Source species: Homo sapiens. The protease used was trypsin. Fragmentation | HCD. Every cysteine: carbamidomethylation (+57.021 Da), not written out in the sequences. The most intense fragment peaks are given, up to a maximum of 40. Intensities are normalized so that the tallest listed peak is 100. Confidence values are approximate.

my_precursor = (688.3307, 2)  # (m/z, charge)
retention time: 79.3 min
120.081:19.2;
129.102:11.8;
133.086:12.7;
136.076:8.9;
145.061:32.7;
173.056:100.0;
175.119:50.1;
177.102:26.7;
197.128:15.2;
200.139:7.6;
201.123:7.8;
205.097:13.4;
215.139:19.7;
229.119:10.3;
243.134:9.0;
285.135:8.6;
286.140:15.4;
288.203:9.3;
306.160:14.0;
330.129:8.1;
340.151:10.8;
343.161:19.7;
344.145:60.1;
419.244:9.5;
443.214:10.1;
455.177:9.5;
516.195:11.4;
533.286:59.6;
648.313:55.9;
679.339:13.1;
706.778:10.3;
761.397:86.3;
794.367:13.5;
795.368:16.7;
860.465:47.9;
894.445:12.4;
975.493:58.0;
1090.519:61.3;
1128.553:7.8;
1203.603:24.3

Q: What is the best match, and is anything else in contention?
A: (+43.01)-ELDDVIDNIMR, probability 99%

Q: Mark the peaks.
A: b_1 (173.056), y_6 (761.397), y_9 (1090.519), int. LDD (344.145), y_4 (533.286), y_8 (975.493), y_5 (648.313), y_1 (175.119), y_7 (860.465), a_1 (145.061), y_10 (1203.603), int. IDN (343.161), b_2 (286.140), y_2 (306.160), b_4 (516.195), int. LD (229.119), int. LDDV (443.214), y_3 (419.244), int. DDV (330.129), int. LD-CO (201.123)

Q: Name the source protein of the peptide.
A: Transcription factor EB (TFEB, P19484), residues 156 to 166.

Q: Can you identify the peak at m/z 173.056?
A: The m/z 173.056 peak is b_1, meaning the first residue (E), charge 1+.

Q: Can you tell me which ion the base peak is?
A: The peak at m/z 173.056 comes from b_1, that is, the first residue (E), charge 1+.